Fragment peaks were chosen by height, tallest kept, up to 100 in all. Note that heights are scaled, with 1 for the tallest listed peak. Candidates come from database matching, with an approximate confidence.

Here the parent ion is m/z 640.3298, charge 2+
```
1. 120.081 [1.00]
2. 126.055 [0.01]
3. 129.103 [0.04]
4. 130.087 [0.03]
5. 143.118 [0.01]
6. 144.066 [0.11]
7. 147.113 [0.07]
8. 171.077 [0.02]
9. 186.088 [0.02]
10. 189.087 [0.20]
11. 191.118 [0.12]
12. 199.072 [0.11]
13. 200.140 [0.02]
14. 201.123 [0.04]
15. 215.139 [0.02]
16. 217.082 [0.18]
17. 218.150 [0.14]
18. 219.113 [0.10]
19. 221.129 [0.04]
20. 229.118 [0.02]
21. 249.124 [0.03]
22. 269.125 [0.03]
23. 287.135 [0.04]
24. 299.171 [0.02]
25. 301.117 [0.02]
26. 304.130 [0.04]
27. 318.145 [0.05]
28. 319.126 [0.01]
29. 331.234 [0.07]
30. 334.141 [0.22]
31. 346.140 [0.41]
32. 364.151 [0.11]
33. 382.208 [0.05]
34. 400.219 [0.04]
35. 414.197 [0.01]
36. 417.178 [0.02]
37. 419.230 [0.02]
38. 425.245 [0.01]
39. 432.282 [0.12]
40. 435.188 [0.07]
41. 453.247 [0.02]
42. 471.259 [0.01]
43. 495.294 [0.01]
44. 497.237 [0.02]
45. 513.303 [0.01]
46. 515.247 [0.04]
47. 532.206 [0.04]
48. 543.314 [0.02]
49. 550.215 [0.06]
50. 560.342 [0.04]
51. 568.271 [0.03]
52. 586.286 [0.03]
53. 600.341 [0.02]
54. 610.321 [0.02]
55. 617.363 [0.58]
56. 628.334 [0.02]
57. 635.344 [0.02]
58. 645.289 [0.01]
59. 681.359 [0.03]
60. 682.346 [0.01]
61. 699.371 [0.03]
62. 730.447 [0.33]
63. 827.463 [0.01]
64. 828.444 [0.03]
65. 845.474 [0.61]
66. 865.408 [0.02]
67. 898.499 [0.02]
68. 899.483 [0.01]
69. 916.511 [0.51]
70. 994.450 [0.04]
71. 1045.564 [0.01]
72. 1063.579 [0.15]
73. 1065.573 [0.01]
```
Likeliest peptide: ESFADIGQTLAK [50%] / DTFADIGQTIAK [50%]
The evidence is split between these peptides.
Precursor neutral mass: 1278.645 Da
Marked peaks for the leading candidate: 147.113 (y1), 218.150 (y2), 331.234 (y3), 432.282 (y4), 560.342 (y5), 617.363 (y6), 730.447 (y7), 845.474 (y8), 916.511 (y9), 1063.579 (y10), 217.082 (b2), 364.151 (b3), 435.188 (b4), 550.215 (b5), 129.103 (y1-H2O), 130.087 (y1-NH3), 200.140 (y2-H2O), 201.123 (y2-NH3), 543.314 (y5-NH3), 600.341 (y6-NH3), 827.463 (y8-H2O), 828.444 (y8-NH3), 898.499 (y9-H2O), 899.483 (y9-NH3), 1045.564 (y10-H2O), 199.072 (b2-H2O), 346.140 (b3-H2O), 417.178 (b4-H2O), 532.206 (b5-H2O), 645.289 (b6-H2O), 189.087 (a2), 186.088 (internal GQ), 191.118 (internal FA-CO), 215.139 (internal TL), 219.113 (internal FA), 229.118 (internal DI), 269.125 (internal GQT-H2O), 287.135 (internal GQT), 299.171 (internal IGQ), 334.141 (internal FAD), 400.219 (internal IGQT), 414.197 (internal DIGQ), 120.081 (imm F)

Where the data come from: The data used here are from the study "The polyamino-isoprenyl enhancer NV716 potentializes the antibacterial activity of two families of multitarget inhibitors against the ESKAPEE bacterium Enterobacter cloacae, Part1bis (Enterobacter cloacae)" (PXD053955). The analysed material came from Enterobacter cloacae. Recorded for this sample: strain: ATCC 23355; material: cell lysate; extract: streptavidin enrichment of click-labelled proteins. Proteolysis was carried out with trypsin. Instrument used: Q Exactive Plus. The peak lists were processed by MaxQuant, which moves fragments of known charge to their 1+ m/z.